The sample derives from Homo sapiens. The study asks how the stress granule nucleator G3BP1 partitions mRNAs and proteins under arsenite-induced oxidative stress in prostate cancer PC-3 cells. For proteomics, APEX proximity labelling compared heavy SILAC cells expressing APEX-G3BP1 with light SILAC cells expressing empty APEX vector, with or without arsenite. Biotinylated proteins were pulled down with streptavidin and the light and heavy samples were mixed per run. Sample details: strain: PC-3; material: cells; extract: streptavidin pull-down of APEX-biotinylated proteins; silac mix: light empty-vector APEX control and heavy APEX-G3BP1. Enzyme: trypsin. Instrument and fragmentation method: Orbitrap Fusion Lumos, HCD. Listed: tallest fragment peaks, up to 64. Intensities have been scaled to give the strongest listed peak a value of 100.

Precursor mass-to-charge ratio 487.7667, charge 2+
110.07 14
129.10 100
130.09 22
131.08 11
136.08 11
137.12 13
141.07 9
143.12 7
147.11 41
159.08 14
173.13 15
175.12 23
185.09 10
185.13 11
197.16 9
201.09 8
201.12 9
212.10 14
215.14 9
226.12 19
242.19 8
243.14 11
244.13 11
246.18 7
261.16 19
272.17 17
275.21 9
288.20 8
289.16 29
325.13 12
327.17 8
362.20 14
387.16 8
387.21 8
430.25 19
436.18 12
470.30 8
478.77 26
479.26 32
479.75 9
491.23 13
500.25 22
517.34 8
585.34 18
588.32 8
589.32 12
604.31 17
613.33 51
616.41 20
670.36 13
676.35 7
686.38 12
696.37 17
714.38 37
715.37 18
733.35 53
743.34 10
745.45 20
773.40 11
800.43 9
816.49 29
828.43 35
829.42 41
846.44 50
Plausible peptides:
#1 DRDLITNK (confidence 0.99)
Modifications: none
Error: -0.4 ppm
Explained intensity: 42%
Organism: Homo sapiens
Ions assigned: 129.10 is y1-H2O | 130.09 is y1-NH3 | 147.11 is y1 | 244.13 is y2-NH3 | 261.16 is y2 | 362.20 is y3 | 387.16 is b3 | 430.25 is y7^2+ | 478.77 is parent-H2O^2+ | 479.26 is parent-NH3^2+ | 500.25 is b4 | 585.34 is a5 | 613.33 is b5 | 686.38 is y6-NH3 | 696.37 is b6-H2O | 714.38 is b6 | 800.43 is a7 | 828.43 is b7